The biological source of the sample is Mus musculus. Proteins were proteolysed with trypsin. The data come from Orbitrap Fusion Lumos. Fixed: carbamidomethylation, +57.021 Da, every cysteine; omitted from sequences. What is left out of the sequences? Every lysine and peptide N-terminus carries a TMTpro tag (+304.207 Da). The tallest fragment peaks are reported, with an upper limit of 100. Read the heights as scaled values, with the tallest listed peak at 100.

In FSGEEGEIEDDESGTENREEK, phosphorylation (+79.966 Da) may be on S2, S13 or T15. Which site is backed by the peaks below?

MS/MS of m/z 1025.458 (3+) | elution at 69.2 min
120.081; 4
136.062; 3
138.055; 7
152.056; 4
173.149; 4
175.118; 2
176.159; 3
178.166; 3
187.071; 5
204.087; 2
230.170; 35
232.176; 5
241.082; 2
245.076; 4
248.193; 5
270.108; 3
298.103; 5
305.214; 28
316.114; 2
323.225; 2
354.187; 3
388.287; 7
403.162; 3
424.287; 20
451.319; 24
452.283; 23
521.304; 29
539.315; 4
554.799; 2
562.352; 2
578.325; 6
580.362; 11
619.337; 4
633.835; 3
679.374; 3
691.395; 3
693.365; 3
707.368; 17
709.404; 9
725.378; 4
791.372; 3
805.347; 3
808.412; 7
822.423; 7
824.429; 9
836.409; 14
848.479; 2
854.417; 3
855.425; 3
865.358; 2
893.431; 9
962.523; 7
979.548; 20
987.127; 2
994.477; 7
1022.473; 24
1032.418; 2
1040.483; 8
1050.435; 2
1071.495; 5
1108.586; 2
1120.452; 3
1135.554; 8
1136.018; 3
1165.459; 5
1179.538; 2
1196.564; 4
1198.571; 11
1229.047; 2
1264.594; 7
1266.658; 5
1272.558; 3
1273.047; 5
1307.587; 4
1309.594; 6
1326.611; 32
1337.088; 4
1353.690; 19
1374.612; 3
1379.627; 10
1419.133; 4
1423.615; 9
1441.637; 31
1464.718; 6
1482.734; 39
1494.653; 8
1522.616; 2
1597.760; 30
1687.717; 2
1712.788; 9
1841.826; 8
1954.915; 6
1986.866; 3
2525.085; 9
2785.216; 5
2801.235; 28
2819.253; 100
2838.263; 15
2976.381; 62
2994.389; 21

So it is S2: FS(+79.97)GEEGEIEDDESGTENREEK. Localization to S2 is in line with y9+ at 1353.690, y10+ at 1482.734 and y11+ at 1597.760; localization to S13 is not. A fit to y9+ at 1353.690, y10+ at 1482.734 and y11+ at 1597.760 is obtained with S2 and not with T15.

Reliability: confident
Annotation: 120.081: Imm-F, 187.071: internal GE, 245.076: internal ED, 298.103: internal GEE-H2O, 305.214: intact tag, 316.114: internal GEE, 424.287: a1+, 451.319: y1+, 452.283: b1+, 521.304: b2-H3PO4+, 554.799: y6++, 562.352: y2-H2O+, 578.325: b3-H3PO4+, 580.362: y2+, 633.835: y8++, 691.395: y3-H2O+, 707.368: b4-H3PO4+, 709.404: y3+, 805.347: b4+, 836.409: b5-H3PO4+, 848.479: y4-NH3+, 893.431: b6-H3PO4+, 962.523: y5-NH3+, 979.548: y5+, 1022.473: b7-H3PO4+, 1108.586: y6+, 1120.452: b7+, 1135.554: b8-H3PO4+, 1264.594: b9-H3PO4+, 1266.658: y8+, 1353.690: y9+, 1379.627: b10-H3PO4+, 1464.718: y10-H2O+, 1482.734: y10+, 1494.653: b11-H3PO4+, 1597.760: y11+, 1712.788: y12+, 1841.826: y13+, 1954.915: y14+, 2525.085: y20-H3PO4+